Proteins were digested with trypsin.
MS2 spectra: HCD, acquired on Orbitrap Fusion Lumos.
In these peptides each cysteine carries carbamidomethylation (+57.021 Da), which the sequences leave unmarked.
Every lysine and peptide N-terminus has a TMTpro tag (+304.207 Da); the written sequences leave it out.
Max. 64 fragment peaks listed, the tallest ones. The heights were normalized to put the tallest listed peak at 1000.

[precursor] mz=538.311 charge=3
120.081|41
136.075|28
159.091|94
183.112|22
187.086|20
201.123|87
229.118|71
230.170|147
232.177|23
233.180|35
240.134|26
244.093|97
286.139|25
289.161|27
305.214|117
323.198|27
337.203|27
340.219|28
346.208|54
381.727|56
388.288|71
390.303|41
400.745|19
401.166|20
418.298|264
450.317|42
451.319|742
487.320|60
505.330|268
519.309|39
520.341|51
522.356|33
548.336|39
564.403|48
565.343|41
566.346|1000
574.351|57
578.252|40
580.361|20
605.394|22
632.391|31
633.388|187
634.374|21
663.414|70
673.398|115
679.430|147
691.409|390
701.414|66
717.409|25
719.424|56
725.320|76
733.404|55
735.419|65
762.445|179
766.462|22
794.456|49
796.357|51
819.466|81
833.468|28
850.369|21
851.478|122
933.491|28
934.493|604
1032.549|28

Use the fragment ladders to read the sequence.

The precursor m/z of 538.311 at charge 3+ translates to a neutral mass of 1611.911 Da.

y series read C-terminus first; origin at water plus a proton (19.018):
y1 451.319: +432.301 = K(+304.21)
y2 566.346: +115.027 = D
y3 679.430: +113.084 = L/I
y4 794.456: +115.026 = D
y5 851.478: +57.022 = G
Step from the last y ion to MH+: 761.44 = a gap that this step does not resolve

The b-ion series, read from the N-terminus, with a start of 1.007 (one proton):
b1 418.298: +417.291 = L/I with the terminal +304.21
b2 505.330: +87.032 = S
b3 691.409: +186.079 = W
b4 762.445: +71.036 = A
b5 819.466: +57.021 = G
b6 934.493: +115.027 = D
From the end of the b ladder to the whole peptide (MH+, less water): 660.41 = a gap that this step does not resolve

The matched peptide is ISWAGDLDK, calculated mass 1611.912 Da. Caveat: nothing in these steps tells L from I.

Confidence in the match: secure
Annotation: 451.319: y(1) | 566.346: y(2) | 679.430: y(3) | 340.219: y(3)++ | 794.456: y(4) | 851.478: y(5) | 418.298: b(1) | 505.330: b(2) | 691.409: b(3) | 762.445: b(4) | 819.466: b(5) | 934.493: b(6) | 548.336: y(2)-H2O | 833.468: y(5)-H2O | 487.320: b(2)-H2O | 673.398: b(3)-H2O | 390.303: a(1) | 663.414: a(3) | 201.123: int DL-CO | 229.118: int DL | 244.093: int AGD | 286.139: int GDL | 401.166: int GDLD | 159.091: Imm-W | 305.214: tag ion